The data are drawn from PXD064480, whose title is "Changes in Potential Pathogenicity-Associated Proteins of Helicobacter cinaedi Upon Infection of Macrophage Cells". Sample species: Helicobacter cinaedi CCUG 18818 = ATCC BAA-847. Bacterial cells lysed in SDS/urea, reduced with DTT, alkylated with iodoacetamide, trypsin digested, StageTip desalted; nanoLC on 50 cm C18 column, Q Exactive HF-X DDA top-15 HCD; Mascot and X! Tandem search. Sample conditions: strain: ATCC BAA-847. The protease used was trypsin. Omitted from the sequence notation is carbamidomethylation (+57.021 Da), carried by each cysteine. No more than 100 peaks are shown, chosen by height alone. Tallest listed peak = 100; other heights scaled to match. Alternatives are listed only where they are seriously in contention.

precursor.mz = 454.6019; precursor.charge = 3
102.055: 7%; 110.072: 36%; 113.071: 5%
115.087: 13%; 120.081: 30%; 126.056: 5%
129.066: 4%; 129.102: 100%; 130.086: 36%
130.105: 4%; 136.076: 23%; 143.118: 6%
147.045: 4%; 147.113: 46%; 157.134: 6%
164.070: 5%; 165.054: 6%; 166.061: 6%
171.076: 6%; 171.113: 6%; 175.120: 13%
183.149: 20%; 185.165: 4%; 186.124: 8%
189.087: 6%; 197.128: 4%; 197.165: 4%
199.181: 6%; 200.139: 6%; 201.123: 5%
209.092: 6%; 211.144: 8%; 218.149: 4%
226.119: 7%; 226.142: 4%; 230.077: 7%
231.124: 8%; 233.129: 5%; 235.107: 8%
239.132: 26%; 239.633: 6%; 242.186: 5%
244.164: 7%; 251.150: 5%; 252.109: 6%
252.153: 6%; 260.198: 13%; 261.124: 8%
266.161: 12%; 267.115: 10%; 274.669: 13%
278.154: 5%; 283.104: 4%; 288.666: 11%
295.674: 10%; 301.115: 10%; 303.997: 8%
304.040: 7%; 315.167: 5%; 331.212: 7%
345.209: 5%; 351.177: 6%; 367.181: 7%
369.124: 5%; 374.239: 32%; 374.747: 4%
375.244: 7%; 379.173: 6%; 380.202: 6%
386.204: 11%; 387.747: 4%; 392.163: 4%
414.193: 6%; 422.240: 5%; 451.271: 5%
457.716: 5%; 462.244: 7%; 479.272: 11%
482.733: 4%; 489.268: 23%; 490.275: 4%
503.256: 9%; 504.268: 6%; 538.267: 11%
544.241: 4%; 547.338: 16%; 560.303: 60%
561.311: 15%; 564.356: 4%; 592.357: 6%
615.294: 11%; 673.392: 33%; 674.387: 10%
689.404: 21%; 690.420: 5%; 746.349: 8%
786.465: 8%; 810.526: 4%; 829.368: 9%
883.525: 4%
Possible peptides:
* KHNVPLIADGGIK | 99%
Modifications: none
Molecular formula: C61H104N18O17
Monoisotopic mass: 1360.7827 Da
Mass error: +0.9 ppm
Matched intensity: 48%
Bonds covered: 10 of 12
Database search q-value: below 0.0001
Organism: Helicobacter cinaedi
Order not fixed by the main ion series: K1-H2
Matched peaks: 110.072 immonium H, 129.102 y1-H2O, 130.086 y1-NH3, 130.105 y1-H2O+i, 147.113 y1, 230.077 int DGG, 242.186 y2-H2O, 260.198 y2, 266.161 b2, 288.666 b5^2, 301.115 int ADGG, 345.209 b6^2, 351.177 int HNV, 374.239 y4, 375.244 y4+i, 380.202 b3, 462.244 b4-NH3, 479.272 b4, 489.268 y5, 490.275 y5+i, 560.303 y6, 561.311 y6+i, 673.392 y7, 689.404 b6, 786.465 y8, 883.525 y9